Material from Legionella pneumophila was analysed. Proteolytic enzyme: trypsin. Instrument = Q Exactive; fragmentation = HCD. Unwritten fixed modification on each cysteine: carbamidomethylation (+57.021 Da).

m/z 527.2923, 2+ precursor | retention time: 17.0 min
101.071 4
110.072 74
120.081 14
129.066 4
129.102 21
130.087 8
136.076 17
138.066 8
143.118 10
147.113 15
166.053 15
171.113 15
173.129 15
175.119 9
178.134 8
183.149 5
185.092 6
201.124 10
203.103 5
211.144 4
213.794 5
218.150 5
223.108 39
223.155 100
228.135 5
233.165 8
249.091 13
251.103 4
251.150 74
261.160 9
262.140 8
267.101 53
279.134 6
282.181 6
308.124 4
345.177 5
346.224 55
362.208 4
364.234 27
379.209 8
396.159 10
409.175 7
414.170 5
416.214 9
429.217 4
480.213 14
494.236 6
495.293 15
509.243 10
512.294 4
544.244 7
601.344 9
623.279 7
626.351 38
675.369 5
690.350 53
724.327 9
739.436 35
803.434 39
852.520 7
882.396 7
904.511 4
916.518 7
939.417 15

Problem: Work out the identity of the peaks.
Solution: 110.072 -> immonium H | 129.102 -> y1-H2O | 130.087 -> y1-NH3 | 147.113 -> y1 | 183.149 -> internal-IP-CO | 211.144 -> internal-IP | 223.155 -> a2 | 251.150 -> b2 | 262.140 -> y2 | 282.181 -> internal-PIA | 345.177 -> y3-CH4SO | 346.224 -> b3-H2O | 364.234 -> b3 | 409.175 -> y3 | 416.214 -> y4-CH4SO | 429.217 -> internal-PIAM(+15.99) | 480.213 -> y4 | 495.293 -> precursor-CH4SO++ | 544.244 -> internal-PIAM(+15.99)D | 626.351 -> y6-CH4SO | 690.350 -> y6 | 739.436 -> y7-CH4SO | 803.434 -> y7 | 852.520 -> y8-CH4SO | 916.518 -> y8

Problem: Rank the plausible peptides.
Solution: HIIPIAM(+15.99)DK [99%]

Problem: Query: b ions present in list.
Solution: b2 and b3.